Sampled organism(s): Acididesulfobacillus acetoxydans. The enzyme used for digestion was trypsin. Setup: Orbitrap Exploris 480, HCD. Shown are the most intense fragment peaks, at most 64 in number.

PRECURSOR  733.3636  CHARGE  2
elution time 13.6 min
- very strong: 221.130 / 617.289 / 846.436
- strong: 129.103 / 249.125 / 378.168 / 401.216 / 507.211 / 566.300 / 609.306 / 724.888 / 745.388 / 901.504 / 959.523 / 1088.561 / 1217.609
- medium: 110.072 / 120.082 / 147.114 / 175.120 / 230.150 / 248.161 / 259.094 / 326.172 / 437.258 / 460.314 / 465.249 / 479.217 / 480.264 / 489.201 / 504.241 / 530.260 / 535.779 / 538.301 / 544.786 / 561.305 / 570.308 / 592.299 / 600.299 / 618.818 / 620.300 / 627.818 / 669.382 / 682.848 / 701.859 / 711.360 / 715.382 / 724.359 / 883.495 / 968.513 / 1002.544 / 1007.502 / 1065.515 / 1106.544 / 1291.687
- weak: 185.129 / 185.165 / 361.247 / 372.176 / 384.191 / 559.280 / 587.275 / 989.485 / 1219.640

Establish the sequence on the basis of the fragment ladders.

Precursor m/z = 733.3636, charge = 2+, neutral mass = 1464.713 Da.

y ions, from the C-terminus, starting at water plus a proton (19.018):
y1 175.120: +156.102 = R
y3 401.216: +226.096 = a gap, perhaps E + P
y4 530.260: +129.044 = E
y5 617.289: +87.029 = S
y6 745.388: +128.099 = K
y7 846.436: +101.048 = T
y8 959.523: +113.087 = L/I
y9 1088.561: +129.038 = E
y10 1217.609: +129.048 = E
Mass difference, last y ion to MH+: 248.11 = a gap, perhaps F + T

b series, N-terminal residue first, counted from a proton (1.007):
b2 249.125: +248.118 = a gap, perhaps F + T
b3 378.168: +129.043 = E
b4 507.211: +129.043 = E
b5 620.300: +113.089 = L/I
b? 1065.515: +445.215 = a stretch that the mass alone does not identify
From the final b ion to the whole peptide (MH+ minus water): 382.19 = a stretch that the mass alone does not identify

Sequence with mass gaps: [248.118]EELTKSE[226.096]R. Any L could be I.

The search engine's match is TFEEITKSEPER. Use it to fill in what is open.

248.118: TF, 248.116 by calculation
226.096: PE, 226.095 by calculation
Its calculated mass is 1464.710 Da, and the precursor gives 1464.713.

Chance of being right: 99%
Explained peaks:
* 846.436 = y7
* 221.130 = a2
* 617.289 = y5
* 507.211 = b4
* 1217.609 = y10
* 745.388 = y6
* 249.125 = b2
* 959.523 = y8
* 609.306 = y10^2
* 1088.561 = y9
* 401.216 = y3
* 378.168 = b3
* 175.120 = y1
* 682.848 = y11^2
* 544.786 = y9^2
* 724.359 = parent-H2O^2
* 620.300 = b5
* 600.299 = y10-H2O^2
* 259.094 = internal-EE
* 530.260 = y4
* 489.201 = b4-H2O
* 592.299 = a5
* 479.217 = a4
* 535.779 = y9-H2O^2
* 120.082 = immonium F
* 230.150 = internal-TK
* 1065.515 = b9
* 480.264 = y8^2
* 384.191 = y3-NH3
* 372.176 = internal-EEI